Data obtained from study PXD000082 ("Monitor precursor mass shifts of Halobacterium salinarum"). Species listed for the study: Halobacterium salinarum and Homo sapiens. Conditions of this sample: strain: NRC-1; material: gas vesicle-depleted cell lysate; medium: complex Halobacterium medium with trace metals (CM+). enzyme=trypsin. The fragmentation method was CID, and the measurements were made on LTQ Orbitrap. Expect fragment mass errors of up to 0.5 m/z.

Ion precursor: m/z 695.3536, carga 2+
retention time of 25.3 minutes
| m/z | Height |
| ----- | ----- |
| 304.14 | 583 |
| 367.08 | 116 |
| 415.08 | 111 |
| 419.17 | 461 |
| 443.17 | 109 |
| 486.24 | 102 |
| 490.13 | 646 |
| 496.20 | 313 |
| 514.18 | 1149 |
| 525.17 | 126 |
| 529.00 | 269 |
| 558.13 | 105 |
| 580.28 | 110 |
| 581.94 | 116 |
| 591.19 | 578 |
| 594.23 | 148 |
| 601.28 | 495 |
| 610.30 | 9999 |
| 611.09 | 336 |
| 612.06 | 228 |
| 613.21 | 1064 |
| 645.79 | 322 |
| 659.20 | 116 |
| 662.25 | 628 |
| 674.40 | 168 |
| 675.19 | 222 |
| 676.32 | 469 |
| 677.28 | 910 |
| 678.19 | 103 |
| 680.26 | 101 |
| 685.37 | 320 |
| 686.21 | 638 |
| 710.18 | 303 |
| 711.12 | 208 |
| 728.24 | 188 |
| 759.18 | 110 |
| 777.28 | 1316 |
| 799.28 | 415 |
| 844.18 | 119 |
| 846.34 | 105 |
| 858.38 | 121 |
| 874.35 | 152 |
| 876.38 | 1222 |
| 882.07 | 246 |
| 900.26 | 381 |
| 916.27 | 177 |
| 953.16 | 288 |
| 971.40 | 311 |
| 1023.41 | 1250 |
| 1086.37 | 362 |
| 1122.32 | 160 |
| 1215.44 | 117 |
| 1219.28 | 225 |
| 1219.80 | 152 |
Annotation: y2 = 304.14, y3 = 419.17, y4 = 490.13, y5 = 591.19, y6 = 662.25, y7 = 777.28, y8 = 876.38, y9 = 1023.41, y11^2+ = 610.30, y12^2+ = 645.79, b5 = 514.18, b6 = 613.21, b8 = 799.28, b9 = 900.26, b10 = 971.40, b11 = 1086.37, y11-H2O^2+ = 601.28, b5-H2O = 496.20, b7-H2O = 710.18, prec-H2O^2+ = 686.21
Matches:
1. VAPVFVDATADER: 99%
Calculated mass: 1388.6936 Da; Mass error: -0.7 ppm; Explained intensity: 77%; Source protein: Delta-aminolevulinic acid dehydratase (hem2, Q9HMZ1); Position in protein: 30-42; Observed mass: 1388.693 Da; Termini: one end was not made by the enzyme